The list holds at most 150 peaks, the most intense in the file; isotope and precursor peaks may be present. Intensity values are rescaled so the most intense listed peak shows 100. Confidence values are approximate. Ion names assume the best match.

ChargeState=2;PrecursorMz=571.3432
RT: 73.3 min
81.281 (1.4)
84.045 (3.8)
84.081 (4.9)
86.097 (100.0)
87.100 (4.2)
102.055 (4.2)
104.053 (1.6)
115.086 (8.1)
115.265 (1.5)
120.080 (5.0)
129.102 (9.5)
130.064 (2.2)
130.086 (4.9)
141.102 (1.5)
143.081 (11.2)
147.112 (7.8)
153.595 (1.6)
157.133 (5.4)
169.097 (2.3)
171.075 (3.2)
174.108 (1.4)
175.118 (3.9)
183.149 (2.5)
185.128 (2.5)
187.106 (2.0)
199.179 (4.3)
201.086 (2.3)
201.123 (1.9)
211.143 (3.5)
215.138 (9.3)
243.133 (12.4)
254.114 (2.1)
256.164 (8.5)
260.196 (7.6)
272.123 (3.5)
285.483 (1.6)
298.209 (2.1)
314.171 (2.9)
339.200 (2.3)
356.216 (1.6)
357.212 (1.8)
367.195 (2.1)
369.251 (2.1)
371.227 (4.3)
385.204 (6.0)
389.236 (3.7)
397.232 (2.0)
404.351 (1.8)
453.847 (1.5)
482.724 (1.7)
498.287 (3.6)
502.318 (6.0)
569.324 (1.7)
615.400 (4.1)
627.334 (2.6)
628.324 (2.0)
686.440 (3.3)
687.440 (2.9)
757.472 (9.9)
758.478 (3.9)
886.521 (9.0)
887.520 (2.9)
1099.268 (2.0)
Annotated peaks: {"147.112": "y1", "260.196": "y2", "389.236": "y3", "502.318": "y4", "615.400": "y5", "686.440": "y6", "757.472": "y7", "886.521": "y8", "143.081": "b2", "256.164": "b3", "385.204": "b4", "129.102": "y1-H2O", "130.086": "y1-NH3", "371.227": "y3-H2O", "367.195": "b4-H2O", "115.086": "a2", "357.212": "a4", "157.133": "AI-CO internal", "185.128": "AI internal", "201.086": "EA internal", "215.138": "IE-CO internal", "243.133": "IE internal", "254.114": "EAA-H2O internal", "272.123": "EAA internal", "298.209": "ALL internal", "314.171": "AIE internal", "356.216": "LLE internal", "84.045": "E-H2O immonium", "84.081": "K-NH3 immonium", "86.097": "L/I immonium", "102.055": "E immonium", "87.100": "L/I immonium 13C", "687.440": "y6 13C", "758.478": "y7 13C", "887.520": "y8 13C"}
Best hit: AAIEAALLELK
Match confidence: high, 99%
Lower-ranked matches: none found
Theoretical neutral mass: 1140.6754 Da
Matched intensity: 81%
Bonds covered: 9 of 10
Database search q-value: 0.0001
From protein: acylphosphatase (NITMOv2_1140, A0A0K2G9C2)
Location: 69-79
Species: Nitrospira moscoviensis
Neutral mass: 1140.672 Da

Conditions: Sample: Nitrospira moscoviensis. Proteins were proteolysed with trypsin. The instrument was Q Exactive.